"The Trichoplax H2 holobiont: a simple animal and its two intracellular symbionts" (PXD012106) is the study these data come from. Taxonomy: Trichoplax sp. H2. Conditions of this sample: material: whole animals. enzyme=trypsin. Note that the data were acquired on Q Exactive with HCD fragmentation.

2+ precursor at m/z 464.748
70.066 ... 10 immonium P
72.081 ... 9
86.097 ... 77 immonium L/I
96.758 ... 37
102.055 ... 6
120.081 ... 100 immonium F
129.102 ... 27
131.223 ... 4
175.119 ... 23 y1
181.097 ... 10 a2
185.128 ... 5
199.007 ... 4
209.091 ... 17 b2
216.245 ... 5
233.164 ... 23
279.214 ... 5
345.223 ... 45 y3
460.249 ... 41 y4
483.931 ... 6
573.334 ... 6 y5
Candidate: [Gln->pyro-Glu]-QPFLDGLR
Confidence in the match: confident, 99%
Alternatives: none found
Mods: cyclisation to pyroglutamate on the N-terminus
Monoisotopic mass: 927.4814 Da
Share of listed intensity explained: 72%
Bonds covered: 5 of 7
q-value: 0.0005
Protein match: Aminopeptidase (TRIADDRAFT_63531, B3RHX6)
Observed mass: 927.481 Da
Residues the ladder does not order: Q1-P2, G6-L7